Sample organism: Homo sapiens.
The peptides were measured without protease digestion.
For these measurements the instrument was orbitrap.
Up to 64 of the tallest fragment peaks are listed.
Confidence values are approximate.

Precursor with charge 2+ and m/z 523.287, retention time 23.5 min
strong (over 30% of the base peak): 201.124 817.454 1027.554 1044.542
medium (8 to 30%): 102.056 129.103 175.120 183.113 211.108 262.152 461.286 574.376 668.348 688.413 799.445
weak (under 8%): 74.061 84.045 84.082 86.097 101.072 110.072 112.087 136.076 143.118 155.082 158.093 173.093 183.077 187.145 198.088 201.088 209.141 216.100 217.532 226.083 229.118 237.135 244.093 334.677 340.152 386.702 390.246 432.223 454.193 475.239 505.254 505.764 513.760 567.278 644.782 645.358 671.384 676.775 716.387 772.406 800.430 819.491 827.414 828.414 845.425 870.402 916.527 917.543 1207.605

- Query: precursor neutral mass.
  That works out to 1044.559 Da: (m/z − 1.00728) × 2.

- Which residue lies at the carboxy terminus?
  R = arginine.

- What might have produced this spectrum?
  EVENLAKSR, 99%

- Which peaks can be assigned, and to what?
  E-H2O immonium 84.05, K-NH3 immonium 84.08, L/I immonium 86.10, a(1) 102.06, R-NH3 immonium 112.09, y(1)-NH3 158.09, y(1) 175.12, a(2) 201.12, b(2)-H2O 211.11, int(EN-CO) 216.10, int(EN-H2O) 226.08, b(2) 229.12, int(EN) 244.09, y(2) 262.15, b(3)-H2O 340.15, y(3) 390.25, b(4)-H2O 454.19, y(4) 461.29, b(5)-H2O 567.28, y(5) 574.38, y(6)-NH3 671.38, y(6) 688.41, y(7)-H2O 799.45, y(7)-NH3 800.43, y(7) 817.45, y(8) 916.53

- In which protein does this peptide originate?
  UBX domain-containing protein 7 (UBXN7, O94888), residues 340 to 348.

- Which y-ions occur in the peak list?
  y1, y2, y3, y4, y5, y6, y7 and y8.

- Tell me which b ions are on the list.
  b2.

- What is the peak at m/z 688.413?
  Peak m/z 688.413 -> y(6): the last 6 residues (NLAKSR), charge 1+.